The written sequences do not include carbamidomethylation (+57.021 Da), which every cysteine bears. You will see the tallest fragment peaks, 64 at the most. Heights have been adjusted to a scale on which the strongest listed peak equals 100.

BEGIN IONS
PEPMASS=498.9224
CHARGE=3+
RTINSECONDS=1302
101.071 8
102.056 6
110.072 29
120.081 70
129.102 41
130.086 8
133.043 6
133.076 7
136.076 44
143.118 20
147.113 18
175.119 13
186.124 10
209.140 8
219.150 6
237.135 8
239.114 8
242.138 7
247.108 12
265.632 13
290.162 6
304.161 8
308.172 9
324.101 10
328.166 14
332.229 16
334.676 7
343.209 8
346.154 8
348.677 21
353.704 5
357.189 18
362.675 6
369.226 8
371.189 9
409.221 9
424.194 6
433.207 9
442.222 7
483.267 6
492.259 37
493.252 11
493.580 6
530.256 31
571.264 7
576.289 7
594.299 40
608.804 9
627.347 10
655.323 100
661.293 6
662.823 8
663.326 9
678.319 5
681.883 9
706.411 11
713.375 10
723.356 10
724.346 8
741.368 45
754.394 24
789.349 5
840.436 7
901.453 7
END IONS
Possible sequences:
1. GIHTGQFVYCGKK - 99%
Chemical formula: C67H103N19O18S
Theoretical neutral mass: 1493.7449 Da
Intensity explained: 72%
Peak identities: {"y(1)": 147.113, "y(3)": 332.229, "y(4)": 492.259, "y(5)": 655.323, "y(5)²⁺": 328.166, "y(6)": 754.394, "y(7)": 901.453, "y(11)²⁺": 662.823, "y(11)³⁺": 442.222, "b(3)": 308.172, "b(4)": 409.221, "b(6)": 594.299, "b(7)": 741.368, "b(7)²⁺": 371.189, "b(8)": 840.436, "y(1)-H2O": 129.102, "y(1)-NH3": 130.086, "b(3)-H2O": 290.162, "b(6)-H2O": 576.289, "b(7)-H2O": 723.356, "b(7)-NH3": 724.346, "b(7)-NH3²⁺": 362.675, "a(2)": 143.118, "a(7)": 713.375, "precursor-NH3³⁺": 493.252, "GK internal": 186.124, "HT internal": 239.114, "YC internal": 324.101, "CGK internal": 346.154, "HTGQ internal": 424.194, "immonium Q": 101.071, "immonium H": 110.072, "immonium F": 120.081, "immonium C(cam)": 133.043, "immonium Y": 136.076, "y(11)²⁺ 13C": 663.326}

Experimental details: Biological source: Homo sapiens. Experimental condition: strain: HUVEC; material: endothelial cell lysate immunoprecipitate; treatment: untreated; time: 0 min; method: nanoLC-MS/MS Q Exactive, label-free DDA. Ions fragmented via HCD.